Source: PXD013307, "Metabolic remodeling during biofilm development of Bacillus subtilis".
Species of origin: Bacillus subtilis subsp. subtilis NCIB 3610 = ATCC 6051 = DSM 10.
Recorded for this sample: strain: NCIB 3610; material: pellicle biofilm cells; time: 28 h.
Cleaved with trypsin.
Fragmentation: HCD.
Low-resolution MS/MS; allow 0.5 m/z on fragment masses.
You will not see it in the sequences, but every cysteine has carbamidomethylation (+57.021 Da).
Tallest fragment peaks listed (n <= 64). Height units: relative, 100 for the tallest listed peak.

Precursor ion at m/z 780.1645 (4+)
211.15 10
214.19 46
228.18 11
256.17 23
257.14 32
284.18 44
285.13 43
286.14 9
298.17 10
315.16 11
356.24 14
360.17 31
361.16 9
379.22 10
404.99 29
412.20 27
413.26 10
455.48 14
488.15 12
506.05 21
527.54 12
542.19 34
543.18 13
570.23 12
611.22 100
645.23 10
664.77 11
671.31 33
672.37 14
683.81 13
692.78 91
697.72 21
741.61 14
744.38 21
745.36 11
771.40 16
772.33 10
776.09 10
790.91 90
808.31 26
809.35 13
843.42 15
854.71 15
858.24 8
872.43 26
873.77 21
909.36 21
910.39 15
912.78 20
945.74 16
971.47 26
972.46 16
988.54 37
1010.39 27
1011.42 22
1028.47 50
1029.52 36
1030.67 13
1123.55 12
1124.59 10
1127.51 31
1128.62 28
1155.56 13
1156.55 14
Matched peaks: 379.22 (y3), 542.19 (y4), 671.31 (y5), 808.31 (y6), 909.36 (y7), 1010.39 (y8), 1123.55 (y9), 611.22 (y10 2+), 692.78 (y11 2+), 527.54 (y13 3+), 854.71 (y14 2+), 570.23 (y14 3+), 214.19 (b3), 1028.47 (b10), 1127.51 (b11), 1155.56 (b21 2+), 257.14 (a4), 543.18 (y4 isotope), 672.37 (y5 isotope), 809.35 (y6 isotope), 910.39 (y7 isotope), 1029.52 (b10 isotope), 1124.59 (y9 isotope)
Candidates, best first: {"GVGAVYIRPDVPWKPVYPLTTHEYGFR": 0.99}
Modifications: none
Theoretical neutral mass: 3116.6236 Da
Precursor error: +1.7 ppm
Matched intensity: 45%
Bond coverage: 14 of 26
From protein: Putative cysteine desulfurase NifS (nifS, P38033)
Taxon: Bacillus subtilis
Order taken from the database: G1-G3, A4-D10, P12-W13, P15-V16, G25-R27